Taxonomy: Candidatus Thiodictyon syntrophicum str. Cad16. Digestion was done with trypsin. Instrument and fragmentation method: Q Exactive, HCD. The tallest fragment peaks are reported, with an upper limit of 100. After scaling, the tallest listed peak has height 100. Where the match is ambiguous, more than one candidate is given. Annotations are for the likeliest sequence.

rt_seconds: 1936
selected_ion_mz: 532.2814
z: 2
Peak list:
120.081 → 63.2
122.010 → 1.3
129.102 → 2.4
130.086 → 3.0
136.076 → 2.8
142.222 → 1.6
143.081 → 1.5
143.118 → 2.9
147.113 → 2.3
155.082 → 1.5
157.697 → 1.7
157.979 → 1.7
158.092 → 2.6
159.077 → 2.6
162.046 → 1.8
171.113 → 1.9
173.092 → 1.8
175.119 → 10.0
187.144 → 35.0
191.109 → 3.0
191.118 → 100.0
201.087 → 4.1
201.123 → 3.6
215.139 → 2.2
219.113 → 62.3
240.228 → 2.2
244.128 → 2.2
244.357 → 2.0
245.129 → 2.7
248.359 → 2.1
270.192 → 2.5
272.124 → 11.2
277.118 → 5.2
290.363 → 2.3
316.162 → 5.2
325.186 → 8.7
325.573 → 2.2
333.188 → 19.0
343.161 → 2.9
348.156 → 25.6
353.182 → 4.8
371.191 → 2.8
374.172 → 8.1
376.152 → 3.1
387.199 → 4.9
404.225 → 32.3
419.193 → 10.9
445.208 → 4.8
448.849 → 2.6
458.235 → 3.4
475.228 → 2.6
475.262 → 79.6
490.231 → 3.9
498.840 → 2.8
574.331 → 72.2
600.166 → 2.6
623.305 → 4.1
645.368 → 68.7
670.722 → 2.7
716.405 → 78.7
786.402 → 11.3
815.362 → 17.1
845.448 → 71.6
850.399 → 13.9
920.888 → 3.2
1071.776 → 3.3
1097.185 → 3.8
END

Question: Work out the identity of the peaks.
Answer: 175.119 [y1+]; 333.188 [y3+]; 404.225 [y4+]; 475.262 [y5+]; 574.331 [y6+]; 645.368 [y7+]; 716.405 [y8+]; 845.448 [y9+]; 219.113 [b2+]; 348.156 [b3+]; 419.193 [b4+]; 490.231 [b5+]; 158.092 [y1-NH3+]; 316.162 [y3-NH3+]; 387.199 [y4-NH3+]; 458.235 [y5-NH3+]; 191.118 [a2+]; 143.081 [int(AA)]; 143.118 [int(AV-CO)]; 159.077 [int(GT)]; 171.113 [int(AV)]; 173.092 [int(EA-CO)]; 201.087 [int(EA)]; 272.124 [int(EAA)]; 277.118 [int(FE)]; 371.191 [int(EAAV)]; 120.081 [immonium F]

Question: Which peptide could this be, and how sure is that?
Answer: {"AFEAAVAAGTR": 0.99}

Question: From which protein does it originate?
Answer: 3-methylmercaptopropionyl-CoA dehydrogenase (THSYN_06230, A0A2K8U4V7), residues 482 to 492.

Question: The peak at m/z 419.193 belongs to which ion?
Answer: The peak at m/z 419.193 comes from b4+, that is, the first 4 residues (AFEA), charge 1+.

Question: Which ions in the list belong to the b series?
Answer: b2, b3, b4 and b5.

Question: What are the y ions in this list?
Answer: y1, y3, y4, y5, y6, y7, y8 and y9.